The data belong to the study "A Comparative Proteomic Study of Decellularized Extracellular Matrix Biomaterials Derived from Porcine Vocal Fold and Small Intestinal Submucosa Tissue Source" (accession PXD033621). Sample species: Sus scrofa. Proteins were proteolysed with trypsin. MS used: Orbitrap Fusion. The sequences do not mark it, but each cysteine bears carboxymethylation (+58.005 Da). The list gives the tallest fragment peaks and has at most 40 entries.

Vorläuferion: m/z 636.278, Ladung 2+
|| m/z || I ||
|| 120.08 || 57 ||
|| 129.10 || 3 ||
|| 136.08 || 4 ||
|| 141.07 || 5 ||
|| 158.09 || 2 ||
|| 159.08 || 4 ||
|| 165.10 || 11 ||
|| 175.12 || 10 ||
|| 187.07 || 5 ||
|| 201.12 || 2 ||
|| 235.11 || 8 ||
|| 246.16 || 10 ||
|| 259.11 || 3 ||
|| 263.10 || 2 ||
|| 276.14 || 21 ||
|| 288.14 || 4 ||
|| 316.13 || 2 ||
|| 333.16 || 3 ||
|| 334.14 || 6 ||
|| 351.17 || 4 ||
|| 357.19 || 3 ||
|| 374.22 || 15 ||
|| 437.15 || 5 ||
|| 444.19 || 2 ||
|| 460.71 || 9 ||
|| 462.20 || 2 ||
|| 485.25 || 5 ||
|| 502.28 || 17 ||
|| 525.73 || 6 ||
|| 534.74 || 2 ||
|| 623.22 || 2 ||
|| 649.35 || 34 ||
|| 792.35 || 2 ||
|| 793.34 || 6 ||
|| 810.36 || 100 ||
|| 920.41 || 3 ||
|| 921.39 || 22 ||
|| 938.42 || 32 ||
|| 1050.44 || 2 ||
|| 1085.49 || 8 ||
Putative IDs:
  ADFQCFQQAR - 99%
Modifications: only the fixed ones; Cleavages seen: 8 of 9; Residues the ladder does not order: A1-D2
Peak annotations: imm. F 120.08, y1-NH3 158.09, a2 159.08, y1 175.12, b2 187.07, internal-DF-CO 235.11, y2 246.16, internal-DF 263.10, internal-FQ 276.14, b3-H2O 316.13, b3 334.14, y3-NH3 357.19, y3 374.22, internal-FQC 437.15, b4-H2O 444.19, b4 462.20, y4-NH3 485.25, y4 502.28, y8-NH3 2+ 534.74, b5 623.22, y5 649.35, y6-NH3 793.34, y6 810.36, y7-NH3 921.39, y7 938.42, y8 1085.49